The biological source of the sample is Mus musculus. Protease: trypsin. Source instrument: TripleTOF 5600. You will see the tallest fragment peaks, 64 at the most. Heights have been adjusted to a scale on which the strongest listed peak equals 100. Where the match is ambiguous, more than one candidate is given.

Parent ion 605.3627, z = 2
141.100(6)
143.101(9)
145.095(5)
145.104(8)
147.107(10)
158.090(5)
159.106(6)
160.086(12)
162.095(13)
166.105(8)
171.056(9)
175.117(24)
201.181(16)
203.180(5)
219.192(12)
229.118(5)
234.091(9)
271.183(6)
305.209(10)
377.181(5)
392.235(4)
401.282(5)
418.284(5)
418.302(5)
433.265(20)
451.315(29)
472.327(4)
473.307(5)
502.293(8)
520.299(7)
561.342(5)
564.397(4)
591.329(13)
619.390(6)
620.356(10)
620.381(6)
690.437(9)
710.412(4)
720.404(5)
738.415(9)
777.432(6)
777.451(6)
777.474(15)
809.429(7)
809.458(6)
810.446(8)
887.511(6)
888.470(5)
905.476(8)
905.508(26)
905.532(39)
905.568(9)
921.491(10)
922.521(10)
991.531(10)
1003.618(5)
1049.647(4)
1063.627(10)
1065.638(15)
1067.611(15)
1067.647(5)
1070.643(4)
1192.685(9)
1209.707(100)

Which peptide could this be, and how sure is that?
[iTRAQ8plex]-QSAFAILR
Assignment confidence: confident
Lower-ranked matches: none in contention

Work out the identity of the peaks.
y1	175.12
y3	401.28
y4	472.33
y5	619.39
y6	690.44
y7	777.45
b1	433.27
b2	520.30
b3	591.33
b4	738.42
b5	809.46
b6	922.52
y1-NH3	158.09
b2-H2O	502.29
b4-H2O	720.40
b6-NH3	905.51
a4	710.41
internal-SAFA	377.18
intact tag	305.21

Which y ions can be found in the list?
y1, y3, y4, y5, y6 and y7.